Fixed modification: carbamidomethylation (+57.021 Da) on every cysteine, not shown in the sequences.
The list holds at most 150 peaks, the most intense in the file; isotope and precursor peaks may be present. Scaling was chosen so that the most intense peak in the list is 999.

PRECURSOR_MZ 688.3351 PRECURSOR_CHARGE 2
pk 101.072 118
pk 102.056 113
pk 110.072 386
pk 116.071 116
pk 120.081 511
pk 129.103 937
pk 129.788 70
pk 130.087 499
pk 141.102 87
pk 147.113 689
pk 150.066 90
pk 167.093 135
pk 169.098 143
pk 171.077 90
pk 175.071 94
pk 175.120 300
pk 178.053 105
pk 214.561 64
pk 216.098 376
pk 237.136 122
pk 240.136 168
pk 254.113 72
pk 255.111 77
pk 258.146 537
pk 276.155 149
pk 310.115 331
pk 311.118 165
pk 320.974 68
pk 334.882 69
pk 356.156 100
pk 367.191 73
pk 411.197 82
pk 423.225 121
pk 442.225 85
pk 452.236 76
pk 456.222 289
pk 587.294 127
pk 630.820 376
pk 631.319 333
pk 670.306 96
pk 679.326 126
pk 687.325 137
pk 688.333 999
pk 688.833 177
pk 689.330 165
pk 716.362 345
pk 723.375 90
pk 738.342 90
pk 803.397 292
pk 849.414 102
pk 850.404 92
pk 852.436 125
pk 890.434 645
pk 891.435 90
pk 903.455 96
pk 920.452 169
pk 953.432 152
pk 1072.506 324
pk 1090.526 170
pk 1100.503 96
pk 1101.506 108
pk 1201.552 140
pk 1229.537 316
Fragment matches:
- Imm-Q, 101.072
- Imm-E, 102.056
- Imm-F, 120.081
- y1-H2O, 129.103
- y1-NH3, 130.087
- y1, 147.113
- a2, 175.071
- y2-H2O, 258.146
- y2, 276.155
- internal-PGQQ, 411.197
- y3, 423.225
- b4, 456.222
- y10 2+, 587.294
- y11 2+, 630.820
- y11 2+ 13C, 631.319
- parent-H2O 2+, 679.326
- parent 2+, 688.333
- parent 2+ 13C, 688.833
- parent 2+ 13C2, 689.330
- b7, 738.342
- y8, 920.452
- b9, 953.432
- b10, 1100.503
- b10 13C, 1101.506
- a11, 1201.552
- b11, 1229.537
Top candidate: DSPRPGQQSFEK (very high, 99%)
Modified residues: none; Calculated mass: 1374.6528 Da; Explained intensity: 56%; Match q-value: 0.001; Source protein: Phosphotransferase (emp-1, V5IP98); Position in protein: 292-303; Measured neutral mass: 1374.656 Da; Order not shown by the fragments: P3-R4, P5-Q7, Q8-S9

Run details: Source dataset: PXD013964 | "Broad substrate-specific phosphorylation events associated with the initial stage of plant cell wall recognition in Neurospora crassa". In terms of species, the sample is from Neurospora crassa. Sample conditions: strain: FGSC 2489; genotype: wild type; medium: Vogel's salts, pre-grown on 2% sucrose; treatment: cellobiose; dose: 0.5%; time: 2 minute. Peptides were generated by digestion with trypsin. Source instrument: Q Exactive.